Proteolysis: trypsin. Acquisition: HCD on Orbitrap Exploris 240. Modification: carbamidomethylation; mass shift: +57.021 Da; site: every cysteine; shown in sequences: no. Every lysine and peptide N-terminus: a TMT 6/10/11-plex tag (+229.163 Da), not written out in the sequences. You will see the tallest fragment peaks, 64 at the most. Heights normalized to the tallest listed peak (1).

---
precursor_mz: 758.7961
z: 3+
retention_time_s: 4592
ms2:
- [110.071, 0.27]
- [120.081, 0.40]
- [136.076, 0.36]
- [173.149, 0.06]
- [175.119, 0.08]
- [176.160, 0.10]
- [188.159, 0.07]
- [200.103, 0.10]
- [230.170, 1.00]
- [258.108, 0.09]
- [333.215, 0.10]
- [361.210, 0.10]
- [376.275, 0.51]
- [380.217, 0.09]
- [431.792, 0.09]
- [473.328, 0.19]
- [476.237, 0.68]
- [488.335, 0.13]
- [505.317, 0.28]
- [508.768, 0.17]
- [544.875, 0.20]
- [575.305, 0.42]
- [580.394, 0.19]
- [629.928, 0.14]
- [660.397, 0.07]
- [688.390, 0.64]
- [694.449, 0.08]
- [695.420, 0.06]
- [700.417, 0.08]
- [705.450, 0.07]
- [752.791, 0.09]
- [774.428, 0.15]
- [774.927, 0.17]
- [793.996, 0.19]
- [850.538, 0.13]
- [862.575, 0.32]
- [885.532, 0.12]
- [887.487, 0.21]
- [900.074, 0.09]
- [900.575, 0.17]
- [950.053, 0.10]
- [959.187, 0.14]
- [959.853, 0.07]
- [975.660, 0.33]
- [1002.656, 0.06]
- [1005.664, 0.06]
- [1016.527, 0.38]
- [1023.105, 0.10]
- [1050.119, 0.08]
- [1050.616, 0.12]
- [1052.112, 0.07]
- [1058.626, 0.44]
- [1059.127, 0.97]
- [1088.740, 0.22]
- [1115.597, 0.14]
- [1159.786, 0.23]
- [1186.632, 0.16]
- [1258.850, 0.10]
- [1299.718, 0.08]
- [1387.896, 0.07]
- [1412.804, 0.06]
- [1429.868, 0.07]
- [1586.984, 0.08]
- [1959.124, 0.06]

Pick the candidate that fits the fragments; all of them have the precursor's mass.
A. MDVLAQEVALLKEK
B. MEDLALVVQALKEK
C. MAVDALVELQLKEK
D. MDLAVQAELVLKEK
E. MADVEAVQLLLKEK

A
b and y ions matched in the spectrum: 30 for A, 11 for B, 11 for C, 16 for D and 14 for E.

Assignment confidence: 99%
Assigned peaks: 200.103: AQ internal, 230.170: whole tag, 258.108: QE internal, 333.215: a1, 361.210: b1, 376.275: y1, 431.792: y3 2+, 476.237: b2, 488.335: y4 2+, 505.317: y2, 544.875: y5 2+, 575.305: b3, 580.394: y6 2+, 629.928: y7 2+, 660.397: a4, 688.390: b4, 694.449: y8 2+, 752.791: p-H2O 3+, 793.996: y10 2+, 850.538: y11 2+, 862.575: y3, 885.532: b12 2+, 887.487: b6, 900.074: y12 2+, 900.575: y12 2+ M+1, 950.053: b13 2+, 975.660: y4, 1016.527: b7, 1088.740: y5, 1115.597: b8, 1159.786: y6, 1186.632: b9, 1258.850: y7, 1299.718: b10, 1387.896: y8, 1412.804: b11, 1586.984: y10